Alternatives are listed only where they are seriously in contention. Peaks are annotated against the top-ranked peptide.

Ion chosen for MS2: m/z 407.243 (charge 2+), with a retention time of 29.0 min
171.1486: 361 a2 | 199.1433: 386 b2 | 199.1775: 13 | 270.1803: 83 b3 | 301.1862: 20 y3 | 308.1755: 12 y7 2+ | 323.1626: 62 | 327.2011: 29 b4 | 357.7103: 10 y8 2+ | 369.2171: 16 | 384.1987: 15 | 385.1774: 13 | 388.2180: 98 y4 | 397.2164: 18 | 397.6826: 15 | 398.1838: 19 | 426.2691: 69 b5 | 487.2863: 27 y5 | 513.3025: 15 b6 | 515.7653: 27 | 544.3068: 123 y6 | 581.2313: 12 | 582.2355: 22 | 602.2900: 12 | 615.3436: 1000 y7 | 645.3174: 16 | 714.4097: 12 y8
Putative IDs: {"VVAGVSPGK": "confident"}
Mods: none
Formula: C36H64N10O11
Theoretical neutral mass: 812.4756 Da
Matched intensity: 90%
Backbone bonds with an ion: 6 of 8
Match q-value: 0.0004

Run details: Proteins were subjected to digestion with trypsin. The mass spectrometer used was LTQ Orbitrap Velos, with CID as the fragmentation method.